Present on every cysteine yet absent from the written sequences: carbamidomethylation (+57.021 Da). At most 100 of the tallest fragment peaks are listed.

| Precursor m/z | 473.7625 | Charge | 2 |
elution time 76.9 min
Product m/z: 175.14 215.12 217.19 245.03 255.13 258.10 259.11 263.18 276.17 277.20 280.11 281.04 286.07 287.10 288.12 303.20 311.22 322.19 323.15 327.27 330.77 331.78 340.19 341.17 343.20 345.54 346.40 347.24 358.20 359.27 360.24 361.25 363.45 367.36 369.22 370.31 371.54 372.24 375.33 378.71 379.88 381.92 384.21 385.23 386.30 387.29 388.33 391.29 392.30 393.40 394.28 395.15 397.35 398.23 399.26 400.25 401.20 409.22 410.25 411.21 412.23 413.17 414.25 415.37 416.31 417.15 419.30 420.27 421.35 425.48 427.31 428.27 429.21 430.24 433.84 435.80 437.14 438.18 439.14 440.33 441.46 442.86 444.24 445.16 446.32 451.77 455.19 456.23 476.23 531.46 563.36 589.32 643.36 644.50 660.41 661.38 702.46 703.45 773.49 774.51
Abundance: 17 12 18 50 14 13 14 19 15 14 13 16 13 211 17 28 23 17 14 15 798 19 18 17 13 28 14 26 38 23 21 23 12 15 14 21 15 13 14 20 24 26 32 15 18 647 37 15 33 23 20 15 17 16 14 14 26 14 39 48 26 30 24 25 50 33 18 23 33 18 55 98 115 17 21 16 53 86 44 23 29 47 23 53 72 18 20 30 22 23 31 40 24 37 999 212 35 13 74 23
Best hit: [Acetyl]-MLPFLQR
Match confidence: high
Modified residues: acetylation on the N-terminus
Elemental formula: C44H71N11O10S
Theoretical neutral mass: 945.5106 Da
Precursor error: -0.2 ppm
Explained intensity: 58%
Cleavages seen: 5 of 6
Protein: Uncharacterized protein (TCDM_02588, V5BVU8)
Taxon: Trypanosoma cruzi
Observed mass: 945.510 Da
Order taken from the database: Q6-R7
Assignments:
y5: 660.41
y5(2+): 330.77
y6(2+): 387.29
y5 M+1: 661.38
b2: 287.10
y6: 773.49
y3: 416.31
b5: 644.50
b3: 384.21
y4: 563.36
y2: 303.20
y5-NH3: 643.36
y6 M+1: 774.51

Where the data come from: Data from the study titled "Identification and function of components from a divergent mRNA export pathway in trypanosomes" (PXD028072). The sample analysed here came from Trypanosoma cruzi Dm28c. Sample details: strain: Dm28c; genotype: wild type. Proteolysis: trypsin. Mass spectrometer: LTQ Orbitrap XL ETD. Fragment masses are of low resolution, good to about 0.5 m/z.